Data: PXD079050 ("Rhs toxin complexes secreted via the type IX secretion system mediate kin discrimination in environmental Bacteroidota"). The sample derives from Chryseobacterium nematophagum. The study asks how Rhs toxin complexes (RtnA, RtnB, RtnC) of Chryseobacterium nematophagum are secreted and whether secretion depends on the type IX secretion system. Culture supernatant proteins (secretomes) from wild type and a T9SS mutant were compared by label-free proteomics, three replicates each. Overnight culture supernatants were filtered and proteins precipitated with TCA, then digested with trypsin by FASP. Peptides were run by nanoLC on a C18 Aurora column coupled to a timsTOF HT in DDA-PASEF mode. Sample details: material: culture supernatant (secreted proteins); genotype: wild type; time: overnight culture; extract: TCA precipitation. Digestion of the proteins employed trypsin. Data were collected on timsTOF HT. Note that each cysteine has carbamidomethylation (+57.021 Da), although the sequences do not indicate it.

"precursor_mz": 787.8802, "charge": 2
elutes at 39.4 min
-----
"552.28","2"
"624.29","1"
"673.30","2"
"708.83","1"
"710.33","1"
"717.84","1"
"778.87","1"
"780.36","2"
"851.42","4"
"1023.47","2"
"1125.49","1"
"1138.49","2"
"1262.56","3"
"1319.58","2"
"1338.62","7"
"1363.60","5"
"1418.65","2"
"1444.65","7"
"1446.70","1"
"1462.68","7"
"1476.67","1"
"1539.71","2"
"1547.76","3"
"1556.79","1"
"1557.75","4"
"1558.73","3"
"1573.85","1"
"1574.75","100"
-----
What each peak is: {"1574.75": "prec", "1338.62": "y13", "851.42": "y8", "552.28": "b5", "1023.47": "y10", "1138.49": "y11", "624.29": "y6", "778.87": "prec-H2O++"}
Proposed sequence: HVSLDGN[Deamidated]NLGFMGGR
Confidence: 0.80
Next best: something else (0.20)
Neutral mass: 1573.746 Da